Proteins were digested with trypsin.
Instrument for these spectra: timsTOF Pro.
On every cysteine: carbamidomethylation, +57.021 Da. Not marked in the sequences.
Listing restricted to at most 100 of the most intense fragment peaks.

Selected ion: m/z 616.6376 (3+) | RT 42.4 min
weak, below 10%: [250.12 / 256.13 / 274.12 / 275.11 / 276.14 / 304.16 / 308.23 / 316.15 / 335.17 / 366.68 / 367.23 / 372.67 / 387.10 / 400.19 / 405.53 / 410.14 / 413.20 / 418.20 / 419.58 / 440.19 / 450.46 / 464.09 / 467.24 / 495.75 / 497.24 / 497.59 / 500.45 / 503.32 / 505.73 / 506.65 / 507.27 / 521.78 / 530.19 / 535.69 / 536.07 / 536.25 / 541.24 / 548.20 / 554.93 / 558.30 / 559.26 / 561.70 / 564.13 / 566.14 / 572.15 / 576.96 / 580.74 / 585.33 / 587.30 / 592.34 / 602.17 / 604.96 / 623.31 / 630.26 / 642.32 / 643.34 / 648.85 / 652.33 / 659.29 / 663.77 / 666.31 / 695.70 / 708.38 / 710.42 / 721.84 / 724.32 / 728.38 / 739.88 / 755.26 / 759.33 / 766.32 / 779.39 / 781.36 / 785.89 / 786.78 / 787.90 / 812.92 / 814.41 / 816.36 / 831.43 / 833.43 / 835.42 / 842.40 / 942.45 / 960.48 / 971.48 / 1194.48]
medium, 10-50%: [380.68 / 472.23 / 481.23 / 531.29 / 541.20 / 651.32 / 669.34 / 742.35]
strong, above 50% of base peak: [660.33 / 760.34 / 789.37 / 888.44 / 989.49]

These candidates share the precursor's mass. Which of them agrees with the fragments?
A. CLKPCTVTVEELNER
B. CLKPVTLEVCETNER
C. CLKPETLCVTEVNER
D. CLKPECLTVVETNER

It is A, CLKPCTVTVEELNER.

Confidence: very strong, 99%
Matched peaks: 304.16 [y2] | 418.20 [y3] | 531.29 [y4] | 660.33 [y5] | 789.37 [y6] | 888.44 [y7] | 989.49 [y8] | 787.90 [y13^2+] | 274.12 [b2] | 659.29 [b5] | 760.34 [b6] | 380.68 [b6^2+] | 960.48 [b8] | 400.19 [y3-18] | 642.32 [y5-18] | 971.48 [y8-18] | 666.31 [y11-18^2+] | 779.39 [y13-17^2+] | 835.42 [y14-18^2+] | 742.35 [b6-18] | 842.40 [b7-17] | 942.45 [b8-18] | 472.23 [b8-17^2+] | 559.26 [int PCTVT]